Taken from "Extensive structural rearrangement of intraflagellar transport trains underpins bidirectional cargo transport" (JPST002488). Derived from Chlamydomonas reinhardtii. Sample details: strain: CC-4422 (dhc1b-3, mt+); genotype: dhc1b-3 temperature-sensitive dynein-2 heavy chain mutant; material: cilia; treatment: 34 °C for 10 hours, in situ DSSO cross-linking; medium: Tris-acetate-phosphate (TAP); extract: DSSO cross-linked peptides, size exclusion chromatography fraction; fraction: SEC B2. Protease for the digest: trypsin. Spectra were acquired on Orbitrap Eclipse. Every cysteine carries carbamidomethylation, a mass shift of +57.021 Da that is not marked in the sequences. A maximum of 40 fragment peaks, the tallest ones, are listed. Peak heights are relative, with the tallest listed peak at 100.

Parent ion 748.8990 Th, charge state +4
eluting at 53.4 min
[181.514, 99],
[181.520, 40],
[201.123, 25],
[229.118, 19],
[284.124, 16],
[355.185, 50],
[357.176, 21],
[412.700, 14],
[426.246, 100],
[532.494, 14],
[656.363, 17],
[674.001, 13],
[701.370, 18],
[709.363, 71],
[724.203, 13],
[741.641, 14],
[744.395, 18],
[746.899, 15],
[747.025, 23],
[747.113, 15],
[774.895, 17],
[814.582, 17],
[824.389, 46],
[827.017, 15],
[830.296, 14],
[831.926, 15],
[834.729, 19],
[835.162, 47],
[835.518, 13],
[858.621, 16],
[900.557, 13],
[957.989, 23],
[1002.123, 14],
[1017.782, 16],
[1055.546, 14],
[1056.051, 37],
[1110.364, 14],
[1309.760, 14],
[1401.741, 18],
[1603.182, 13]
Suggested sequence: DLAGLSVVQPVGPELHASATLIDPADPGPR
Estimated probability: 60%
Labelled peaks:
a2: 201.123
b2: 229.118
internal GPE: 284.124
y7++: 355.185
b4: 357.176
y8++: 412.700
y4: 426.246
b7: 656.363
y7: 709.363
parent-H2O++++: 744.395
y8: 824.389
y21++: 1055.546